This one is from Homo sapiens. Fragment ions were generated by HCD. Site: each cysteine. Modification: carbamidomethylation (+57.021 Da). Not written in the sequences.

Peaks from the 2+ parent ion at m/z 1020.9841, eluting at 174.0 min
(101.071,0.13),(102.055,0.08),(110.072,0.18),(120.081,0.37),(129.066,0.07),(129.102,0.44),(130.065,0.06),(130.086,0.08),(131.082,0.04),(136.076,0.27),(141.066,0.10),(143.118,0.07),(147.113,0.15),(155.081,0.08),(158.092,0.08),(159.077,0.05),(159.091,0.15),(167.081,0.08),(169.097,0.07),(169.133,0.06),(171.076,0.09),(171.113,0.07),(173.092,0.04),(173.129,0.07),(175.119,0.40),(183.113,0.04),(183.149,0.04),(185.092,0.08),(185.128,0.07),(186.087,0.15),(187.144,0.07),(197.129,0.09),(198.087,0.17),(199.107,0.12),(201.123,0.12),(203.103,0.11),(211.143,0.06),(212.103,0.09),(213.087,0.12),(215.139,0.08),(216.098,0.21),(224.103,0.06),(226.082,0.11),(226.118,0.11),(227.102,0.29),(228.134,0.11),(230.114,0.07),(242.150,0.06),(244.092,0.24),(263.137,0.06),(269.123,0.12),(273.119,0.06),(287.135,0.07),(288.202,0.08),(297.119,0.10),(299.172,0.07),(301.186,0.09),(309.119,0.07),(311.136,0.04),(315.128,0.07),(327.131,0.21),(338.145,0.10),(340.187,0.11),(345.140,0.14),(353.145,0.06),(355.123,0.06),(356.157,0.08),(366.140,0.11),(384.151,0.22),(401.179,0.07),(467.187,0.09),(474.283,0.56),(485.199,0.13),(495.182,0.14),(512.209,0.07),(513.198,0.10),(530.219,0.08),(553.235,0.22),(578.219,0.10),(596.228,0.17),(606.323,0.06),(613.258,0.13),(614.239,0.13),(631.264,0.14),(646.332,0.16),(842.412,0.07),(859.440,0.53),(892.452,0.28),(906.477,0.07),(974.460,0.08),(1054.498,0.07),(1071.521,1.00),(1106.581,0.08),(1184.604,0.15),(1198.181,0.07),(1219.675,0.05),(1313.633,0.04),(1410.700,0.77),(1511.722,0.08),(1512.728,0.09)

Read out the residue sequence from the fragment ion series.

Neutral mass 2039.954 Da (precursor m/z 1020.9841, 2+).

y ladder, read from the C-terminal end, beginning with water plus a proton (19.018):
y1 175.119: +156.101 = R
y2 288.202: +113.083 = L/I
y3 474.283: +186.081 = W
y5 646.332: +172.049 = a mass that would fit D + G
y7 859.440: +213.108 = a mass that would fit G + R, or N + V
y8 974.460: +115.020 = D
y9 1071.521: +97.061 = P
y10 1184.604: +113.083 = L/I
y11 1313.633: +129.029 = E
y12 1410.700: +97.067 = P
MH+ - last y ion: 630.26 = a gap that this step does not resolve

b-ion series, N-terminus onward, starting at 1.007 (a proton):
b 129.066: +128.059 = a mass that would fit Q, or A + G
b 216.098: +87.032 = S
b 287.135: +71.037 = A
b 401.179: +114.044 = N
b 530.219: +129.040 = E
b 631.264: +101.045 = T

Together the steps give [gap 128.059]SANETPELPD[gap 213.108][gap 172.049]WLR, with each open stretch written as its mass. Each L may be isoleucine.

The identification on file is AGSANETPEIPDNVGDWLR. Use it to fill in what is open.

AG weighs 128.059, for the gap of 128.059.
NV weighs 213.111, for the gap of 213.108.
GD weighs 172.048, for the gap of 172.049.
The peptide's calculated mass is 2039.955 Da.

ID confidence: 99%
Fragment matches:
m/z 101.071: a_2
m/z 102.055: immonium E
m/z 129.066: b_2
m/z 131.082: internal-SA-CO
m/z 141.066: internal-SA-H2O
m/z 158.092: y_1-NH3
m/z 159.077: internal-SA
m/z 159.091: immonium W
m/z 171.113: internal-TP-CO
m/z 175.119: y_1
m/z 183.149: internal-IP-CO
m/z 185.092: internal-PD-CO
m/z 186.087: internal-AN
m/z 198.087: b_3-H2O
m/z 199.107: internal-TP
m/z 211.143: internal-IP
m/z 213.087: internal-PD
m/z 216.098: b_3
m/z 226.082: internal-NE-H2O
m/z 227.102: internal-PE
m/z 244.092: internal-NE
m/z 269.123: b_4-H2O
m/z 273.119: internal-SAN
m/z 287.135: b_4
m/z 288.202: y_2
m/z 297.119: internal-ANE-H2O
m/z 315.128: internal-ANE
m/z 327.131: internal-PDN
m/z 340.187: internal-PEI
m/z 345.140: internal-NET
m/z 384.151: b_5-NH3
m/z 401.179: b_5
m/z 474.283: y_3
m/z 512.209: b_6-H2O
m/z 513.198: b_6-NH3
m/z 530.219: b_6
m/z 613.258: b_7-H2O
m/z 614.239: b_7-NH3
m/z 631.264: b_7
m/z 646.332: y_5
m/z 842.412: y_7-NH3
m/z 859.440: y_7
m/z 974.460: y_8
m/z 1054.498: y_9-NH3
m/z 1071.521: y_9
m/z 1184.604: y_10
m/z 1313.633: y_11
m/z 1410.700: y_12